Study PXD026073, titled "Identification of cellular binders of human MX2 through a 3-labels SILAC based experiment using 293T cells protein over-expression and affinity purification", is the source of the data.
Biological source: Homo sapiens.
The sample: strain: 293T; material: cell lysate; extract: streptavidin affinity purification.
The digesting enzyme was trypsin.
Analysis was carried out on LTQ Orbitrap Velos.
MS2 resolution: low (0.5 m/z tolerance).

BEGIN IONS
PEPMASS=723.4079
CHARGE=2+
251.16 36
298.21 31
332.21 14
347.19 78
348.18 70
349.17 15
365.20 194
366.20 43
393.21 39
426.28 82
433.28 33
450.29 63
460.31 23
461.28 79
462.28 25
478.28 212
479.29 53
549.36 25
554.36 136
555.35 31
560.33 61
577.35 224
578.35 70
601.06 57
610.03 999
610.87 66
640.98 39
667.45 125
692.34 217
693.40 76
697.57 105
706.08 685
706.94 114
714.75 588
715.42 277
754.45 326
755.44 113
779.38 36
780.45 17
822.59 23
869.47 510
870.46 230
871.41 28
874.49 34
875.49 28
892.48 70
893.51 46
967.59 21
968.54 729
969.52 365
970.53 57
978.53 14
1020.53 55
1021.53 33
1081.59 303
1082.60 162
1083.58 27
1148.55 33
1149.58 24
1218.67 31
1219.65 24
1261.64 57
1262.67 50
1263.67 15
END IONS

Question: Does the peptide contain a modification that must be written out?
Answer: Yes, specifically a heavy SILAC label on R12.

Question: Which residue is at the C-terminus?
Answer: That is arginine (R).

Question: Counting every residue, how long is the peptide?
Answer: 12 residues in total.

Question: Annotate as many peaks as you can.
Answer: 610.03 [y10++], 968.54 [y8], 714.75 [parent-H2O++], 869.47 [y7], 969.52 [y8 isotope], 754.45 [y6], 1081.59 [y9], 870.46 [y7 isotope], 577.35 [b5], 692.34 [b6], 478.28 [b4], 365.20 [b3], 1082.60 [y9 isotope], 554.36 [y4], 667.45 [y5], 755.44 [y6 isotope], 426.28 [y3], 461.28 [b4-NH3], 347.19 [b3-H2O], 693.40 [b6 isotope], 578.35 [b5 isotope], 892.48 [b8], 450.29 [a4], 560.33 [b5-NH3], 1261.64 [b11], 1020.53 [b9], 479.29 [b4 isotope], 1262.67 [b11 isotope], 893.51 [b8 isotope], 366.20 [b3 isotope], 779.38 [b7], 874.49 [b8-H2O], 1021.53 [b9 isotope], 1148.55 [b10], 555.35 [y4 isotope], 298.21 [y2], 1218.67 [y10], 549.36 [a5], 462.28 [b4-NH3 isotope], 1149.58 [b10 isotope], 1219.65 [y10 isotope], 460.31 [b4-H2O], 780.45 [b7 isotope]

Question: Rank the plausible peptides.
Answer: LNHLVDSLQQLR(+10)
Posterior probability: 99%